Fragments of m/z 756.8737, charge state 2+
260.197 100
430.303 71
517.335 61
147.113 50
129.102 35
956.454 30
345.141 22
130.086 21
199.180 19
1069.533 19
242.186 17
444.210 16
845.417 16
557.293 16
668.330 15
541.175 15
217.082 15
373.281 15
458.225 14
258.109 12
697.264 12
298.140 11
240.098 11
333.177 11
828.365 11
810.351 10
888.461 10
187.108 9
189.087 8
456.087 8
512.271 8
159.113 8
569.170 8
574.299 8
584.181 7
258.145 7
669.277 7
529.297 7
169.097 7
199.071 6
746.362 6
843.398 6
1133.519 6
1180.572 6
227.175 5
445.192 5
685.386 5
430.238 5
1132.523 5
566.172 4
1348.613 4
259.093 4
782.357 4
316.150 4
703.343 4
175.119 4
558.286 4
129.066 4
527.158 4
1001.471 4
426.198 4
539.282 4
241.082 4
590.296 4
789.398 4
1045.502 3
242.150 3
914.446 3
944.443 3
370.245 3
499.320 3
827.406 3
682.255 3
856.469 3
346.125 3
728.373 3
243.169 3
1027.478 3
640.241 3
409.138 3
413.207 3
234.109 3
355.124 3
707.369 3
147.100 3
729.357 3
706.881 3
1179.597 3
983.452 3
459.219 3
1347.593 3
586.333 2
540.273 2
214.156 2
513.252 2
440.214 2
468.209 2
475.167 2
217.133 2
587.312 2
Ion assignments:
- y1 +K, 147.11
- y2 +L, 260.20
- y3 +I, 373.28
- y4 +G, 430.30
- y5 +S, 517.34
- y6 +C(+47.98), 668.33
- y7 +C(+57.02), 828.37
- y8 +K, 956.45
- y9 +L, 1069.53
- b2 +VS, 187.11
- b3 +E, 316.15
- b4 +Q, 444.21
- b5 +L, 557.29
- b6 +K, 685.39
- b7 +C(+57.02), 845.42
- y1-H2O, 129.10
- y1-NH3, 130.09
- y2-H2O, 242.19
- y2-NH3, 243.17
- y5-H2O, 499.32
- y7-H2O, 810.35
- y10-NH3, 1180.57
- y10-H2O(2+), 590.30
- b2-H2O, 169.10
- b3-H2O, 298.14
- b4-H2O, 426.20
- b5-H2O, 539.28
- b7-H2O, 827.41
- b12-H2O, 1348.61
- a2, 159.11
- a5, 529.30
- internal SE-CO, 189.09
- internal SE-H2O, 199.07
- internal IL-CO, 199.18
- internal QL-CO, 214.16
- internal SE, 217.08
- internal IL, 227.18
- internal EQ-H2O, 240.10
- internal QL, 242.15
- internal EQ, 258.11
- internal SGI, 258.15
- internal SEQ, 345.14
- internal QLK, 370.25
- internal C(+47.98)SGI, 409.14
- internal C(+57.02)C(+47.98)SG, 456.09
- internal SEQL, 458.23
- internal KC(+57.02)C(+47.98)S, 527.16
Possible sequences:
* VSEQLKC(+57.02)C(+47.98)SGILK [probable]
Molecular formula: C61H109N17O23S2
Calculated mass: 1511.7324 Da
Error: +0.3 ppm
Matched intensity: 76%
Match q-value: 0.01
Source protein: Bromodomain-containing protein 4 (BRD4, O60885)
Residues the ladder does not order: V1-S2

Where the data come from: organism=Homo sapiens. Myc-BRD4 immunoprecipitated from transfected HEK293T, SDS-PAGE band excised, in-gel trypsin digestion; nanoLC C18 (50 cm) 180 min gradient on Orbitrap Fusion Lumos, DDA with alternating HCD/ETD. Sample details: strain: HEK293T; material: Myc-BRD4 immunoprecipitate gel band; genotype: overexpression of Myc-BRD4. Protease for the digest: trypsin. Precursors were fragmented using HCD; instrument: Orbitrap Fusion Lumos.